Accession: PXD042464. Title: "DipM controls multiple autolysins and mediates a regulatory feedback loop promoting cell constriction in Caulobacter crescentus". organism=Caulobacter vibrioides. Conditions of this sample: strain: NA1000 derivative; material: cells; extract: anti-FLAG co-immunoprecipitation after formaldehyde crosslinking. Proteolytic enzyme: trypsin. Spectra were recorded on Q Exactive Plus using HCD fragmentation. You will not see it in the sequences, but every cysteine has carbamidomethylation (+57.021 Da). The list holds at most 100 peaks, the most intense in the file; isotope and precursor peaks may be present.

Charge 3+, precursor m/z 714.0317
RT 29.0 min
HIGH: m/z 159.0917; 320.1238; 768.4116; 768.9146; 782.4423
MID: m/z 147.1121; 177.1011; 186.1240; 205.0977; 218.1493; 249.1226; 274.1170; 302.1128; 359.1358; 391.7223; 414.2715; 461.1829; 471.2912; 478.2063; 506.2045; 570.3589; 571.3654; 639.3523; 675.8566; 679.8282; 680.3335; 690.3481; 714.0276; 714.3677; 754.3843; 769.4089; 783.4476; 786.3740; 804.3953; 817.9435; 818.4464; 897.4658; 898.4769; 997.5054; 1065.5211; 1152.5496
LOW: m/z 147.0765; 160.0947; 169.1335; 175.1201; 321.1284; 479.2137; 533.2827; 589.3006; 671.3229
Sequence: FGDWVGKGPNGKDPDVGPVAK
Posterior probability: 99%
Chemical formula: C97H146N26O29
Calculated mass: 2139.0749 Da
Precursor mass error: -0.8 ppm
Backbone bonds with an ion: 12 of 20
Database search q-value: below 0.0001
Protein: Peptidase, M16 family (CCNA_02721, A0A0H3CCX1)
Organism: Caulobacter vibrioides
Measured neutral mass: 2139.073 Da
Residues whose order the peaks leave open: F1-G2, G6-K7, G8-K12, P14-D15, P18-V19
Matched peaks:
782.4423 → y8
768.4116 → y16(2+)
159.0917 → imm W
768.9146 → y16(2+) isotope
320.1238 → b3
570.3589 → y6
817.9435 → y17(2+)
783.4476 → y8 isotope
478.2063 → a4
897.4658 → y9
205.0977 → b2
218.1493 → y2
675.8566 → y14(2+)
471.2912 → y5
818.4464 → y17(2+) isotope
997.5054 → b20(2+)
391.7223 → y8(2+)
714.0276 → parent(3+)
679.8282 → b13(2+)
506.2045 → b4
302.1128 → b3-H2O
898.4769 → y9 isotope
177.1011 → a2
147.1121 → y1
414.2715 → y4
186.1240 → internal GK
680.3335 → b13(2+) isotope
359.1358 → internal GDW
571.3654 → y6 isotope
479.2137 → a4 isotope
533.2827 → y11-NH3(2+)
671.3229 → b13-NH3(2+)
321.1284 → b3 isotope
160.0947 → imm W isotope